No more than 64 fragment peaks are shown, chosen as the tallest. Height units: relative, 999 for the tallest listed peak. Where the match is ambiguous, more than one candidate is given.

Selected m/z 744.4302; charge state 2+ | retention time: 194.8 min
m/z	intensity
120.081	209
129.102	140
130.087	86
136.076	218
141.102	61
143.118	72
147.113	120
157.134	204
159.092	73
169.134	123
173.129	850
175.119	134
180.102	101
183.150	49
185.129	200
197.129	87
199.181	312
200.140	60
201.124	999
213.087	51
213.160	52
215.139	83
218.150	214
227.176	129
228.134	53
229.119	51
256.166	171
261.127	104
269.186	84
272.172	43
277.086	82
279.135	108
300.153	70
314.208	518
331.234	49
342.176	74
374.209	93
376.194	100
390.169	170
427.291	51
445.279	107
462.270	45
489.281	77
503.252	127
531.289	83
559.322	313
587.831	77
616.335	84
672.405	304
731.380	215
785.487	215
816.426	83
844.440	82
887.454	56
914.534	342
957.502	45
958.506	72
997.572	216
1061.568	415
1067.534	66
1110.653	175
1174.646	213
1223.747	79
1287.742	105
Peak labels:
  147.113 y1
  218.150 y2
  331.234 y3
  445.279 y4
  559.322 y5
  672.405 y6
  785.487 y7
  914.534 y8
  1061.568 y9
  531.289 y9++
  1174.646 y10
  587.831 y10++
  1287.742 y11
  201.124 b2
  314.208 b3
  427.291 b4
  129.102 y1-H2O
  130.087 y1-NH3
  200.140 y2-H2O
  997.572 y9-CH4SO
  1110.653 y10-CH4SO
  173.129 a2
  157.134 internal IA-CO
  185.129 internal IA
  199.181 internal II-CO
  213.160 internal VI
  227.176 internal II
  228.134 internal IN
  261.127 internal IM(ox)
  277.086 internal M(ox)E
  342.176 internal INN
  374.209 internal IIM(ox)
  390.169 internal IM(ox)E
  503.252 internal IIM(ox)E
Leading candidate: TVIIM(ox)ELINNIAK, 99%
Modifications: oxidation on M5 | Molecular formula: C66H118N16O20S | Calculated monoisotopic mass: 1486.8429 Da | Mass error: +2.0 ppm | Matched intensity: 72% | Bonds covered: 11 of 12 | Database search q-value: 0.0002 | Neutral mass: 1486.846 Da | Order not fixed by the main ion series: T1-V2

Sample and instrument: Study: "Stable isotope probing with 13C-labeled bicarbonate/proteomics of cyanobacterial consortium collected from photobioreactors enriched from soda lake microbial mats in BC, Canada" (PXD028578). Sample source (organism): Phormidium sp. OSCR. Sample details: material: cell pellet; treatment: 13C-bicarbonate (2% 13C); setting: stirred photobioreactor, 16:8 h light:dark. Protease for the digest: trypsin. Instrument and fragmentation method: Q Exactive, HCD.